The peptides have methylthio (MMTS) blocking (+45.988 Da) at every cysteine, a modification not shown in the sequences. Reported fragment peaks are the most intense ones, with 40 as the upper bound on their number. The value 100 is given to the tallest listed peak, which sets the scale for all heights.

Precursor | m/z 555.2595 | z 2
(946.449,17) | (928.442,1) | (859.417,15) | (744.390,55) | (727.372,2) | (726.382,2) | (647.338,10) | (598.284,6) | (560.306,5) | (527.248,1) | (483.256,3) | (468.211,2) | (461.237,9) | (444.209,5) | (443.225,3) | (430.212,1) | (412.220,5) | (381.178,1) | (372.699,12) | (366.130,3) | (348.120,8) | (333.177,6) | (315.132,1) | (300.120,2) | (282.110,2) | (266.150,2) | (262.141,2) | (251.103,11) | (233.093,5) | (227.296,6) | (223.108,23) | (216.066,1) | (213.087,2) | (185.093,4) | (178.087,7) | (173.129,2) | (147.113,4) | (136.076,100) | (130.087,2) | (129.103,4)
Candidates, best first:
  YSDPSVQADK (confident, 99%)
Modifications: none
Chemical formula: C47H72N12O19
Theoretical neutral mass: 1108.5037 Da
Bonds covered: 9 of 9
Neutral mass: 1108.504 Da
Peaks accounted for:
(946.449,17) "y9" | (928.442,1) "y9-H2O" | (859.417,15) "y8" | (744.390,55) "y7" | (727.372,2) "?" | (726.382,2) "y7-H2O" | (647.338,10) "y6" | (598.284,6) "internal-PSVQAD" | (560.306,5) "y5" | (527.248,1) "?" | (483.256,3) "internal-PSVQA" | (468.211,2) "?" | (461.237,9) "y4" | (444.209,5) "y4-NH3" | (443.225,3) "y4-H2O" | (430.212,1) "y8++" | (412.220,5) "internal-PSVQ" | (381.178,1) "?" | (372.699,12) "y7++" | (366.130,3) "b3" | (348.120,8) "b3-H2O" | (333.177,6) "y3" | (315.132,1) "internal-QAD" | (300.120,2) "internal-SDP" | (282.110,2) "internal-SDP-H2O" | (266.150,2) "?" | (262.141,2) "y2" | (251.103,11) "b2" | (233.093,5) "b2-H2O" | (227.296,6) "?" | (223.108,23) "a2" | (216.066,1) "?" | (213.087,2) "internal-DP" | (185.093,4) "internal-PS" | (178.087,7) "?" | (173.129,2) "?" | (147.113,4) "y1" | (136.076,100) "imm. Y" | (130.087,2) "y1-NH3" | (129.103,4) "y1-H2O"

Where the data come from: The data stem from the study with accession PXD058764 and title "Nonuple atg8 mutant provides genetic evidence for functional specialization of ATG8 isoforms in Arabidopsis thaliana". Sampled organism(s): Arabidopsis thaliana. Conditions of this sample: strain: Col-0; material: seedlings, 7-day-old; extract: streptavidin pull-down of biotinylated proteins, on-bead trypsin digest. The proteins had been digested by trypsin. These are HCD spectra acquired on Orbitrap Exploris 480.